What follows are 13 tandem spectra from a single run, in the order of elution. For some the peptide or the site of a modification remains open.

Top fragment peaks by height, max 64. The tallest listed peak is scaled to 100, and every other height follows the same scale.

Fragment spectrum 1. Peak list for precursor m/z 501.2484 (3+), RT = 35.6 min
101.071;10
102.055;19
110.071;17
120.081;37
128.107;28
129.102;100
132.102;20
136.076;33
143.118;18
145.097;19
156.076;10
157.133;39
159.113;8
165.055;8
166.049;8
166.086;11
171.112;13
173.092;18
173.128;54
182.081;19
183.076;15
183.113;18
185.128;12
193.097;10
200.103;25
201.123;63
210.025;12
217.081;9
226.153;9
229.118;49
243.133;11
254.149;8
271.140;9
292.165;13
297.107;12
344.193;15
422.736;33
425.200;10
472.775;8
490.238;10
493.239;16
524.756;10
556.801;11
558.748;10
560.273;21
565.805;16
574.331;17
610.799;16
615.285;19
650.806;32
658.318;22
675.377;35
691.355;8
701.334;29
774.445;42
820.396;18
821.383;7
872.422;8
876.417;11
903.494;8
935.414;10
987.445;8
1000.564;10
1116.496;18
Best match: VTAIEDRQYKDY with an M+1 precursor
Match confidence: confident, 99%
Assigned peaks: 101.071 = immonium Q | 102.055 = immonium E | 136.076 = immonium Y | 173.128 = a2 | 182.081 = y1 | 183.113 = b2-H2O | 201.123 = b2 | 254.149 = b3-H2O | 297.107 = y2 | 425.200 = y3 | 558.748 = y8++ | 615.285 = y9++ | 650.806 = y10++ | 701.334 = y11++ | 872.422 = y6 | 987.445 = y7 | 1116.496 = y8

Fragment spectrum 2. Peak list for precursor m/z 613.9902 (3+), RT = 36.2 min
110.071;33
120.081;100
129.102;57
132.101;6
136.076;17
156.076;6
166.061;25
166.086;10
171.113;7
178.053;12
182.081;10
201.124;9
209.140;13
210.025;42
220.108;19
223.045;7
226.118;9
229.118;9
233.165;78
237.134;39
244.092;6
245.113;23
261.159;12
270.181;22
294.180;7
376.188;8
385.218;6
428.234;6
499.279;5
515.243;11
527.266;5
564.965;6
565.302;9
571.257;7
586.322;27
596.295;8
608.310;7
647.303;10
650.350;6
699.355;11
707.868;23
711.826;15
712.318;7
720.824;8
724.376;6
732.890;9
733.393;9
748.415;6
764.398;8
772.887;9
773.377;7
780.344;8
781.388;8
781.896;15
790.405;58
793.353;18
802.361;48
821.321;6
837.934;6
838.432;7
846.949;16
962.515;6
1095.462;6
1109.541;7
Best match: FIDLNKKENKN[+0.9840]SNKF
Match confidence: tentative, 40%
Also possible: FIDLNKKEN[+0.9840]KNSNKF (doubtful, 20%); FIDLNKKENKNSN[+0.9840]KF (doubtful, 15%); FIDLN[+0.9840]KKENKNSNKF (doubtful, 10%); none of these (doubtful, 15%)
Assigned peaks, taking the likeliest candidate: 120.081 = immonium F | 166.086 = y1 | 233.165 = a2 | 261.159 = b2 | 294.180 = y2 | 376.188 = b3 | 564.965 = y14+++ | 565.302 = y14+++ 13C | 608.310 = parent-NH3+++ | 707.868 = b12-H2O++ | 724.376 = y12-NH3++ | 732.890 = y12++ | 733.393 = y12++ 13C | 781.388 = y13-H2O++ | 781.896 = y13-NH3++ | 790.405 = y13++ | 837.934 = b14++ | 838.432 = y14-NH3++ | 846.949 = y14++ | 1109.541 = y9

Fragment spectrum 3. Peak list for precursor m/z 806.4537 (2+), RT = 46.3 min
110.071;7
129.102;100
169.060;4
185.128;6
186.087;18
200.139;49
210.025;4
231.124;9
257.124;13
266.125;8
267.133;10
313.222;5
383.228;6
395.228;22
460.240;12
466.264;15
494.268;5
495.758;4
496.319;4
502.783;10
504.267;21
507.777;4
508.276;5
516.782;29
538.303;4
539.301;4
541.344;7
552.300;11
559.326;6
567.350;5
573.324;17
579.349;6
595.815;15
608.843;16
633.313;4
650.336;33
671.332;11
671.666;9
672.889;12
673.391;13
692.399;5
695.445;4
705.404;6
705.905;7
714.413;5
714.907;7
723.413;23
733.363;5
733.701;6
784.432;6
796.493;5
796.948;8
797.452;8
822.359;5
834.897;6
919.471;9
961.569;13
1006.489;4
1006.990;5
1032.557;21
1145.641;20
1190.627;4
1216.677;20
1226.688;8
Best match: GQAKHQPTAIIAKTF with an M+1 precursor
Match confidence: confident, 99%
Assigned peaks: 110.071 = immonium H | 169.060 = b2-NH3 | 185.128 = internal AI | 186.087 = b2 | 200.139 = internal AK | 257.124 = b3 | 266.125 = internal HQ | 267.133 = y2 | 313.222 = internal IAK | 383.228 = internal PTAI | 395.228 = y3 | 460.240 = b9++ | 466.264 = y4 | 504.267 = b5-H2O | 507.777 = b10-H2O++ | 508.276 = b10-H2O++ 13C | 516.782 = b10++ | 567.350 = internal PTAIIA | 573.324 = b11++ | 579.349 = y5 | 608.843 = b12++ | 633.313 = b6-NH3 | 650.336 = b6 | 672.889 = b13++ | 673.391 = b13++ 13C | 714.413 = b14-H2O++ | 714.907 = b14-NH3++ | 723.413 = b14++ | 796.948 = parent-H2O++ | 797.452 = parent-H2O++ 13C | 919.471 = b9 | 961.569 = y9 | 1032.557 = b10 | 1145.641 = b11 | 1216.677 = b12 | 1226.688 = y11

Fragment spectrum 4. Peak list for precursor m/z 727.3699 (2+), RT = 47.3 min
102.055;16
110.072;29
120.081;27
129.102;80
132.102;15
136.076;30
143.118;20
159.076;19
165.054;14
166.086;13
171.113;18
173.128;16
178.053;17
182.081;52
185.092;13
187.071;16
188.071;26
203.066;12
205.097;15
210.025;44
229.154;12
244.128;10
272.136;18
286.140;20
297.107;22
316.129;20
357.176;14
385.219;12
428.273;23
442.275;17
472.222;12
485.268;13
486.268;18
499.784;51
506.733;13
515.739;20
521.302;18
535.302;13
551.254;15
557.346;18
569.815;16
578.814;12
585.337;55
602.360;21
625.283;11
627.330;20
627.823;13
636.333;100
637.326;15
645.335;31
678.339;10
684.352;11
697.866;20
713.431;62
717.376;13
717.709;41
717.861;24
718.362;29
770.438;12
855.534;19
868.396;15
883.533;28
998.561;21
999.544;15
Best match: REVTVKGIDASDY with an M+1 precursor
Match confidence: confident, 99%
Assigned peaks: 102.055 = immonium E | 136.076 = immonium Y | 143.118 = internal GI-CO | 159.076 = internal AS | 171.113 = internal GI | 182.081 = y1 | 187.071 = internal DA | 203.066 = internal SD | 286.140 = internal GID | 297.107 = y2 | 357.176 = internal GIDA | 385.219 = b3 | 442.275 = b8++ | 486.268 = b4 | 499.784 = b9++ | 535.302 = b10++ | 569.815 = b11-H2O++ | 578.814 = b11++ | 585.337 = b5 | 627.330 = b12-H2O++ | 627.823 = b12-NH3++ | 636.333 = b12++ | 713.431 = b6 | 717.861 = parent-H2O++ | 718.362 = parent-NH3++ | 770.438 = b7 | 855.534 = a8 | 868.396 = y8 | 883.533 = b8 | 998.561 = b9

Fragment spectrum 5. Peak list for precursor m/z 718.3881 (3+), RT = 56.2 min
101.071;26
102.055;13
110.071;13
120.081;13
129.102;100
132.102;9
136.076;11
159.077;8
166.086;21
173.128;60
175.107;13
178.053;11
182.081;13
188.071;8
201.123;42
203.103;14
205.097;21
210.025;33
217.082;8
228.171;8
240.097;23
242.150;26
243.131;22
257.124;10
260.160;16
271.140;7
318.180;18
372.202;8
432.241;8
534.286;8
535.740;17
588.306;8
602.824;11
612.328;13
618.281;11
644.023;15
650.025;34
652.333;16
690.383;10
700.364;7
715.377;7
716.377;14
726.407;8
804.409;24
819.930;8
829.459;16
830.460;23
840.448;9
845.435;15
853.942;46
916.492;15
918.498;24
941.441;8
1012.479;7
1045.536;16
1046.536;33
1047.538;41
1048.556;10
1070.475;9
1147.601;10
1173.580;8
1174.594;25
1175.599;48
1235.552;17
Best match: TGLNKAETAAKHGEAQVKIW with an M+1 precursor
Match confidence: fairly confident, 90%
Assigned peaks: 101.071 = immonium Q | 102.055 = immonium E | 110.071 = immonium H | 159.077 = b2 | 205.097 = y1 | 318.180 = y2 | 534.286 = y9++ | 602.824 = b12-H2O++ | 804.409 = b16++ | 819.930 = y15++ | 845.435 = b17-NH3++ | 853.942 = b17++

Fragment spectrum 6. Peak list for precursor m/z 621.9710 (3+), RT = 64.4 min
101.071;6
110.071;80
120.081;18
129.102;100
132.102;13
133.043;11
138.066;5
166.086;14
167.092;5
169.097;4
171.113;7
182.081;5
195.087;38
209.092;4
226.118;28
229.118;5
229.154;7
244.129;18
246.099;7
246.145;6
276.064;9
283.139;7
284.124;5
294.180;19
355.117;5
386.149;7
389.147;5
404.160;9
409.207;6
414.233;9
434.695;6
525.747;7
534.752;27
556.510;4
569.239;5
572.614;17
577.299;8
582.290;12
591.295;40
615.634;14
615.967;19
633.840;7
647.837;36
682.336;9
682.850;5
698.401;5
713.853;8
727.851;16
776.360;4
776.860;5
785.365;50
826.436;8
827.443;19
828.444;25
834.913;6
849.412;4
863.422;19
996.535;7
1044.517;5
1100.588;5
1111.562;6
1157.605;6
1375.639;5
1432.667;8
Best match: HGC[+57.0215]GSVNRVTILC[+57.0215]DKF with an M+1 precursor
Match confidence: confident, 99%
Assigned peaks: 110.071 = immonium H | 120.081 = immonium F | 133.043 = immonium C(cam) | 166.086 = y1 | 167.092 = a2 | 195.087 = b2 | 244.129 = internal DK | 276.064 = internal C[+57.0215]D | 294.180 = y2 | 355.117 = b3 | 389.147 = internal LC[+57.0215]D | 404.160 = internal C[+57.0215]DK | 409.207 = y3 | 434.695 = b8++ | 525.747 = b10-H2O++ | 534.752 = b10++ | 569.239 = y4 | 582.290 = b11-H2O++ | 591.295 = b11++ | 615.634 = parent-H2O+++ | 615.967 = parent-NH3+++ | 647.837 = b12++ | 727.851 = b13++ | 776.360 = b14-H2O++ | 776.860 = b14-H2O++ 13C | 785.365 = b14++ | 834.913 = y14++ | 849.412 = b15++ | 863.422 = y15++

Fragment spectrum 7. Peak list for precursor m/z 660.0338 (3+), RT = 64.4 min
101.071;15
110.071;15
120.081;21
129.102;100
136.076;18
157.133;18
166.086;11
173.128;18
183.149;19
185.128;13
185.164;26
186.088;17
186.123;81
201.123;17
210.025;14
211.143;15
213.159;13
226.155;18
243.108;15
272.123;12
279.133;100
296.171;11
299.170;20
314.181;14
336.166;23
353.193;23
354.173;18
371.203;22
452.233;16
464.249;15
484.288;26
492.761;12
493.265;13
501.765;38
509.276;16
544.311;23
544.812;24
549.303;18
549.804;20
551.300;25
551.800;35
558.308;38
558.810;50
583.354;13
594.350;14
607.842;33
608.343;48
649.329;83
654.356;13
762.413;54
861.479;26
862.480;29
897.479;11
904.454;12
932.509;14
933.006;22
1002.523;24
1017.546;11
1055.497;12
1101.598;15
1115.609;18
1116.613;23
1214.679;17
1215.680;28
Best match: IPKFKGDETVVIGQGKPY with an M+2 precursor
Match confidence: fairly confident, 90%
Assigned peaks: 101.071 = immonium Q | 120.081 = immonium F | 136.076 = immonium Y | 183.149 = a2 | 211.143 = b2 | 243.108 = internal GQG | 279.133 = y2 | 299.170 = internal IGQ | 314.181 = internal QGK | 371.203 = internal GQGK | 464.249 = y4 | 549.303 = b10-H2O++ | 549.804 = b10-H2O++ 13C | 558.308 = b10++ | 558.810 = b10++ 13C | 607.842 = b11++ | 608.343 = b11++ 13C | 649.329 = y6 | 762.413 = y7 | 861.479 = y8 | 862.480 = y8 13C | 897.479 = b8-H2O | 1115.609 = b10 | 1116.613 = b10 13C | 1214.679 = b11 | 1215.680 = b11 13C

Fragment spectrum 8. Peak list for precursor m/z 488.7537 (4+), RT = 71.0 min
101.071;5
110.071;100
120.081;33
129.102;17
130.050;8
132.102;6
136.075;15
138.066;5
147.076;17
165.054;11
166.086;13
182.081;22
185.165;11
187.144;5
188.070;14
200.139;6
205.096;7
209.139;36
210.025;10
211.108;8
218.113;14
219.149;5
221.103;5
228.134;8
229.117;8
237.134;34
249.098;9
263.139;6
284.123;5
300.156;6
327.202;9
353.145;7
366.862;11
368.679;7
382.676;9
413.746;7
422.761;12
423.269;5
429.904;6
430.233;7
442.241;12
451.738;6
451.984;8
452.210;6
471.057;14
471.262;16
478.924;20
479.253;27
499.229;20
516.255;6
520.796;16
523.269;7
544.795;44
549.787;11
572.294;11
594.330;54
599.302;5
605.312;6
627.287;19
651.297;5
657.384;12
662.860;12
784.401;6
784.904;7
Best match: HVFDQHVDEAVPRVRF with an M+1 precursor
Match confidence: confident, 99%
Assigned peaks: 101.071 = immonium Q | 110.071 = immonium H | 120.081 = immonium F | 166.086 = y1 | 209.139 = a2 | 237.134 = b2 | 300.156 = internal EAV | 382.676 = b6++ | 422.761 = y7++ | 442.241 = y11+++ | 499.229 = b4 | 523.269 = y13+++ | 544.795 = y9++ | 572.294 = y14+++ | 594.330 = y10++ | 605.312 = y15+++ | 627.287 = b5 | 657.384 = y5-NH3 | 662.860 = y11++ | 784.401 = y13++ | 784.904 = y13++ 13C

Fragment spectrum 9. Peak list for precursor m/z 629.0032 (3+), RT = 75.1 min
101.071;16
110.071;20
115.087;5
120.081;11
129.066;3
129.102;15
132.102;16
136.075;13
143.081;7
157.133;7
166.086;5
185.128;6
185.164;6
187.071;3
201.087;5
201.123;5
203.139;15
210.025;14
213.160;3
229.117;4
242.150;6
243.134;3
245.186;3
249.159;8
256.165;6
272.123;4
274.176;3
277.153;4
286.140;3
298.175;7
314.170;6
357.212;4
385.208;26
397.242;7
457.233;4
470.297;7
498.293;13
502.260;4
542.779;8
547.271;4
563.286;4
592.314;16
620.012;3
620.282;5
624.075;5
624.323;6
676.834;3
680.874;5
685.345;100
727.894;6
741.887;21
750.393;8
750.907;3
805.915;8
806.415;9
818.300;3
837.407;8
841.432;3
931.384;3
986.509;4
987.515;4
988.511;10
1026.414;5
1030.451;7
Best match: YLKAGQHSQAVADLQAAL with an M+1 precursor
Match confidence: fairly confident, 90%
Assigned peaks: 101.071 = immonium Q | 110.071 = immonium H | 115.087 = internal AA-CO | 129.066 = internal AG | 132.102 = y1 | 136.075 = immonium Y | 143.081 = internal AA | 185.128 = y2-H2O | 187.071 = internal AD | 201.123 = internal DL-CO | 203.139 = y2 | 229.117 = internal DL | 242.150 = internal LQ | 249.159 = a2 | 256.165 = y3-H2O | 274.176 = y3 | 277.153 = b2 | 286.140 = internal VAD | 385.208 = y4-NH3 | 498.293 = y5-NH3 | 542.779 = b10++ | 592.314 = b11++ | 676.834 = b13-NH3++ | 685.345 = b13++ | 741.887 = b14++ | 805.915 = b15++ | 806.415 = b15++ 13C | 841.432 = b16++

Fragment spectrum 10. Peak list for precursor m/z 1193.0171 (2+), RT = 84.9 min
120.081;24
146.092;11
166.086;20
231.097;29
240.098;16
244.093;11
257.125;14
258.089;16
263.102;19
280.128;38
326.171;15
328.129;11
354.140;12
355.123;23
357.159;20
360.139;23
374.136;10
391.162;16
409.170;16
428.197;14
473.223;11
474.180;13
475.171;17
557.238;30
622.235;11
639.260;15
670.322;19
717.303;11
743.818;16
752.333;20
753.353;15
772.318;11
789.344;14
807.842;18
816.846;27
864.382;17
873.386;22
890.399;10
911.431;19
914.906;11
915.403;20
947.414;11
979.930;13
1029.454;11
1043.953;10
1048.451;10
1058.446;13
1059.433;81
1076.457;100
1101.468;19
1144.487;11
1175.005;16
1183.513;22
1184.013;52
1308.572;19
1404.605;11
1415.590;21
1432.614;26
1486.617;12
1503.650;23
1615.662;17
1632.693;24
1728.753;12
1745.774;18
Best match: QQDSSSRTGEPC[+57.0215]VAELTEENF with an M+1 precursor
Match confidence: confident, 99%
Assigned peaks: 120.081 = immonium F | 166.086 = y1 | 231.097 = internal TE | 240.098 = b2-NH3 | 244.093 = internal QD | 257.125 = b2 | 258.089 = internal PC[+57.0215] | 263.102 = y2-NH3 | 280.128 = y2 | 354.140 = b3-H2O | 355.123 = b3-NH3 | 357.159 = internal PC[+57.0215]V | 360.139 = internal TEE | 391.162 = y3-H2O | 409.170 = y3 | 428.197 = internal PC[+57.0215]VA | 473.223 = internal ELTE | 474.180 = internal TEEN | 557.238 = internal PC[+57.0215]VAE | 622.235 = y5-NH3 | 639.260 = y5 | 670.322 = internal PC[+57.0215]VAEL | 743.818 = b14-NH3++ | 752.333 = y6 | 772.318 = b7-NH3 | 789.344 = b7 | 807.842 = b15-H2O++ | 816.846 = b15++ | 864.382 = b16-H2O++ | 873.386 = b16++ | 890.399 = b8 | 914.906 = b17-H2O++ | 915.403 = b17-NH3++ | 947.414 = b9 | 979.930 = b18-NH3++ | 1043.953 = b19-H2O++ | 1058.446 = b10-H2O | 1059.433 = b10-NH3 | 1076.457 = b10 | 1101.468 = b20-NH3++ | 1183.513 = parent-H2O++ | 1184.013 = parent-NH3++ | 1308.572 = y11 | 1404.605 = a13 | 1415.590 = b13-NH3 | 1432.614 = b13 | 1486.617 = b14-NH3 | 1503.650 = b14 | 1615.662 = b15-NH3 | 1632.693 = b15 | 1728.753 = b16-NH3 | 1745.774 = b16

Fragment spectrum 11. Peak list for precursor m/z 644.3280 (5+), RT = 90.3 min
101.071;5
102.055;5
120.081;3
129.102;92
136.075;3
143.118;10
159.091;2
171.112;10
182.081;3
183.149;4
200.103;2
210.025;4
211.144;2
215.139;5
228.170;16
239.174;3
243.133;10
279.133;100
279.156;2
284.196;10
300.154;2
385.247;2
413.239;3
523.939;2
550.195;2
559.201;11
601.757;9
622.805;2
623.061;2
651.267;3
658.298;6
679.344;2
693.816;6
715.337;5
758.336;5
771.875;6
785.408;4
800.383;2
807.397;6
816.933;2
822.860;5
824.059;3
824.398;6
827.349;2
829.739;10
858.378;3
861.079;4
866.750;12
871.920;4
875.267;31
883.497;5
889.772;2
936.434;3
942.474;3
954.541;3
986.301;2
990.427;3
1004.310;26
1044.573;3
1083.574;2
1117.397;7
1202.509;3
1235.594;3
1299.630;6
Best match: VKPGAENSRDYPDLAEEAGKKALADAQIPY with an M+1 precursor
Match confidence: fairly confident, 85%
Also possible: none of these (doubtful, 15%)
Assigned peaks: 101.071 = immonium Q | 102.055 = immonium E | 136.075 = immonium Y | 182.081 = y1 | 211.144 = b2-NH3 | 228.170 = b2 | 279.133 = y2 | 300.154 = internal DLA | 679.344 = b7-NH3 | 715.337 = b13++ | 771.875 = b14++ | 807.397 = b15++ | 871.920 = b16++ | 936.434 = b17++ | 942.474 = b27+++

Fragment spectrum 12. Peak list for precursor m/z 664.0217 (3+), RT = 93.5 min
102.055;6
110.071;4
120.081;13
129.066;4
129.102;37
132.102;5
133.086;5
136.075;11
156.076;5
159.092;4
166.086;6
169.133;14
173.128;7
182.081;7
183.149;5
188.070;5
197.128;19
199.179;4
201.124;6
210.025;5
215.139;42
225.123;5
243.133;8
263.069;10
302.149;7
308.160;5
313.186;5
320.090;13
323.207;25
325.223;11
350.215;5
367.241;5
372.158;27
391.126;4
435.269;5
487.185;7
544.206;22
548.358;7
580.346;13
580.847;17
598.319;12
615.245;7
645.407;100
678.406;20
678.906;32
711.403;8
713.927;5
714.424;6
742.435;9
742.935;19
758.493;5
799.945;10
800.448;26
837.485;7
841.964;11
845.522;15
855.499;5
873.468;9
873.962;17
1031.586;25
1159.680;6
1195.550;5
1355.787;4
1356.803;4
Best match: EIM[+15.9949]DGAPVKGESIPIRLF with an M+2 precursor
Match confidence: confident, 99%
Assigned peaks: 102.055 = a1 | 120.081 = immonium F | 129.066 = internal GA | 166.086 = y1 | 169.133 = internal PV-CO | 173.128 = internal SI-CO | 197.128 = internal PV | 201.124 = internal SI | 215.139 = a2 | 225.123 = b2-H2O | 243.133 = b2 | 263.069 = internal M[+15.9949]D | 320.090 = internal M[+15.9949]DG | 323.207 = y5++ | 325.223 = internal PVK | 367.241 = internal PIR | 372.158 = b3-H2O | 391.126 = internal M[+15.9949]DGA | 435.269 = y3 | 487.185 = b4-H2O | 544.206 = b5-H2O | 548.358 = y4 | 580.346 = y10++ | 580.847 = y10++ 13C | 598.319 = internal PVKGES | 615.245 = b6-H2O | 645.407 = y5 | 678.406 = y12++ | 678.906 = y12++ 13C | 713.927 = y13++ | 714.424 = y13++ 13C | 742.435 = y14++ | 742.935 = y14++ 13C | 758.493 = y6 | 799.945 = y15++ | 800.448 = y15++ 13C | 845.522 = y7 | 873.468 = y16++ | 873.962 = y16++ 13C | 1031.586 = y9 | 1159.680 = y10

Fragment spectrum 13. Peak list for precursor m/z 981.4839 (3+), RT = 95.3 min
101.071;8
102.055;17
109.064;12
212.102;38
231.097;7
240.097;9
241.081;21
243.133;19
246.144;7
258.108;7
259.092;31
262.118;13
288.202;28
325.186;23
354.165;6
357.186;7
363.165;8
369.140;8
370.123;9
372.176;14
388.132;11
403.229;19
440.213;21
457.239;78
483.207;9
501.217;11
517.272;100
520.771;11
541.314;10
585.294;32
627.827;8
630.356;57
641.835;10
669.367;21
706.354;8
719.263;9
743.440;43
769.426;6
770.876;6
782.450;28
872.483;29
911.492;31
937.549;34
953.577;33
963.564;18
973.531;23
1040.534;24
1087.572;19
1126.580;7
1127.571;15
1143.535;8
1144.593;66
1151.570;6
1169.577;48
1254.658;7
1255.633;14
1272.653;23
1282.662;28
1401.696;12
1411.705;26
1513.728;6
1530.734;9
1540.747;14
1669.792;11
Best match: EARIAQLEEELEEEQGNTELINDRL with an M+1 precursor
Match confidence: confident, 99%
Assigned peaks: 101.071 = immonium Q | 102.055 = a1 | 231.097 = internal TE | 240.097 = internal EQ-H2O | 241.081 = internal EE-H2O | 243.133 = internal LE | 258.108 = internal EQ | 259.092 = internal EE | 288.202 = y2 | 354.165 = internal LEE-H2O | 357.186 = b3 | 370.123 = internal EEE-H2O | 372.176 = internal LEE | 388.132 = internal EEE | 403.229 = y3 | 501.217 = internal LEEE | 517.272 = y4 | 520.771 = b9++ | 585.294 = b10++ | 627.827 = y11-H2O++ | 630.356 = y5 | 641.835 = b11++ | 669.367 = b6 | 706.354 = b12++ | 743.440 = y6 | 770.876 = b13++ | 782.450 = b7 | 872.483 = y7 | 911.492 = b8 | 973.531 = y8 | 1040.534 = b9 | 1087.572 = y9 | 1126.580 = y10-H2O | 1127.571 = y10-NH3 | 1144.593 = y10 | 1151.570 = b10-H2O | 1169.577 = b10 | 1254.658 = a11 | 1255.633 = y11-NH3 | 1272.653 = y11 | 1282.662 = b11 | 1401.696 = y12 | 1411.705 = b12 | 1530.734 = y13 | 1540.747 = b13 | 1669.792 = b14

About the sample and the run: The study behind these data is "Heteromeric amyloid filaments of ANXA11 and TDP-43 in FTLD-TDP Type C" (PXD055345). Material from Homo sapiens was analysed. Sample conditions: material: prefrontal cortex, sarkosyl-insoluble filament extract; clinical group: FTLD-TDP type C; extract: sarkosyl-insoluble, chymotrypsin digest; fraction: 1. Protein cleavage by chymotrypsin. Mass spectrometer: Q Exactive Plus. Fragmentation method: HCD.